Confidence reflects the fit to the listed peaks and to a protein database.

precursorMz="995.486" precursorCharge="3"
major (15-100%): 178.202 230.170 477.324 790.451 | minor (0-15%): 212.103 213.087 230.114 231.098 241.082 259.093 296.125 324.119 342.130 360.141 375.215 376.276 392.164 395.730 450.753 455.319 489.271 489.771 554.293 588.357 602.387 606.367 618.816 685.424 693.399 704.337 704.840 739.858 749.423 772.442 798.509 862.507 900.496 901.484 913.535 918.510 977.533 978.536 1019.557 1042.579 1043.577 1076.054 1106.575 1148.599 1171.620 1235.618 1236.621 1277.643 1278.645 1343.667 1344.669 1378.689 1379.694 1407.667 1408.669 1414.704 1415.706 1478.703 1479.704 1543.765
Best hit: K(tmt)PFM(ox)LDEEGDAQTEETQPSETK(tmt) (98%)
Mods: a TMT 6/10/11-plex tag on K1, oxidation on M4 and a TMT 6/10/11-plex tag on K22
Formula: C121[13C]8H204N28[15N]2O48S
Monoisotopic mass: 2983.4374 Da
Matched intensity: 90%
Bond coverage: 19 of 21
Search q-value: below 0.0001
Protein's organism: Mus musculus
Neutral mass: 2983.436 Da
Ions assigned:
mz,ion
376.276,y1
477.324,y2
606.367,y3
693.399,y4
790.451,y5
395.730,y5++
918.510,y6
1019.557,y7
1148.599,y8
1277.643,y9
1378.689,y10
455.319,b2
602.387,b3
749.423,b4
375.215,b4++
862.507,b5
977.533,b6
489.271,b6++
1106.575,b7
1235.618,b8
1407.667,b10
704.337,b10++
1478.703,b11
739.858,b11++
588.357,y3-H2O
772.442,y5-H2O
900.496,y6-H2O
901.484,y6-NH3
450.753,y6-H2O++
685.424,b4-CH4SO
798.509,b5-CH4SO
913.535,b6-CH4SO
1042.579,b7-CH4SO
1171.620,b8-CH4SO
1343.667,b10-CH4SO
1414.704,b11-CH4SO
212.103,internal QT-H2O
213.087,internal TE-H2O
230.114,internal QT
231.098,internal TE
241.082,internal EE-H2O
259.093,internal EE
342.130,internal TEE-H2O
360.141,internal TEE
392.164,internal PFM(ox)
230.170,whole tag
489.771,b6++ isotope
704.840,b10++ isotope
1043.577,b7-CH4SO isotope
1236.621,b8 isotope
1278.645,y9 isotope
1344.669,b10-CH4SO isotope
1379.694,y10 isotope
1408.669,b10 isotope
1415.706,b11-CH4SO isotope
1479.704,b11 isotope

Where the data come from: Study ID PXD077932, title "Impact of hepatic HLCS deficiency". The specimen is from Mus musculus. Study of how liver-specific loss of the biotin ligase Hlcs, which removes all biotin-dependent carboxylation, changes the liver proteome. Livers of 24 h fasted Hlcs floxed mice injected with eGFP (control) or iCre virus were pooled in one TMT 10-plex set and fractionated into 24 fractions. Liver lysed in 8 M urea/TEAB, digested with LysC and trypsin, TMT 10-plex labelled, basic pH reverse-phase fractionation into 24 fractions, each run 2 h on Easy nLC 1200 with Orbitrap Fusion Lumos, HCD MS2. The sample: run type: fraction series; material: liver; genotype: Hlcs floxed; time: 24 h fasted; tmt mix: eGFP-injected control and iCre-injected Hlcs liver knockout; fraction: 21. Digest: trypsin. These are HCD spectra acquired on Orbitrap Fusion Lumos.